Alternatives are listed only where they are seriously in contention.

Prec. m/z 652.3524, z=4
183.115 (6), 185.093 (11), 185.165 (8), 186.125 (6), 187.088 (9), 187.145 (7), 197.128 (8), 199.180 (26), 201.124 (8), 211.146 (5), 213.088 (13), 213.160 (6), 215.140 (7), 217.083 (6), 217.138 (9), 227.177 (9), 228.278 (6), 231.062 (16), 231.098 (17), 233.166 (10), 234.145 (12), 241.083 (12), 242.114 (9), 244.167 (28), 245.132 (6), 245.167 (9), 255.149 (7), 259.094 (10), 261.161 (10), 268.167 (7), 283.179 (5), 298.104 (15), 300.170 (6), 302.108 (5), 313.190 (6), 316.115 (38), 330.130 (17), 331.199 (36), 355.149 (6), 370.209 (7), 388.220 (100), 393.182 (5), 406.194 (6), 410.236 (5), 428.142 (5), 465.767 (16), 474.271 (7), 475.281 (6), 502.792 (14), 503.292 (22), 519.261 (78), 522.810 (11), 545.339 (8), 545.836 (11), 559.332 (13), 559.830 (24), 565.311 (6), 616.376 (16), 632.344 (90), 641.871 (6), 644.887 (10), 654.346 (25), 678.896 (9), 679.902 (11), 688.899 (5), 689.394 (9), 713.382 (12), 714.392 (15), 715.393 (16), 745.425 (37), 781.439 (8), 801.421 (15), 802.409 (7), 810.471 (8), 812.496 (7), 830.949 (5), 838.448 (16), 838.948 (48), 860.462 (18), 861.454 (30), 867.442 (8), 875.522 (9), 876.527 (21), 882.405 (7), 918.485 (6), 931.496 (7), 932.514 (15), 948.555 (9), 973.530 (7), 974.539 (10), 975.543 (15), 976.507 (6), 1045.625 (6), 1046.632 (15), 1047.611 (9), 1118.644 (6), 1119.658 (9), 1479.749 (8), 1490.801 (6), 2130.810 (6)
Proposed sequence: K[Carbamidomethyl]PVALLMHGLLGSADDWLLMGPSK
ID confidence: leaning, 75%
Next best: [Carbamidomethyl]-KPVALLMHGLLGSADDWLLMGPSK [doubtful, 5%]; KPVALLMH[Carbamidomethyl]GLLGSADDWLLMGPSK [doubtful, 5%]
Species: Bombyx mori
Measured neutral mass: 2605.380 Da
Matched peaks, taking the likeliest candidate:
- 183.115: b3-NH3^2
- 234.145: y2
- 242.114: int(GPS)
- 268.167: int(PVA)
- 283.179: b2
- 313.190: y3-H2O
- 331.199: y3
- 370.209: y4-H2O
- 388.220: y4
- 465.767: b8-NH3^2
- 474.271: b8^2
- 502.792: b9^2
- 519.261: y5
- 559.332: b10^2
- 632.344: y6
- 678.896: b13-H2O^2
- 745.425: y7
- 838.448: b16^2
- 931.496: y8

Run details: Species: Bombyx mori. Sample details: material: whole animal; time: egg, freshly laid (white); stage: egg. Digested with trypsin. Mass spectrometer: Orbitrap Exploris 480. Fragmentation method: HCD.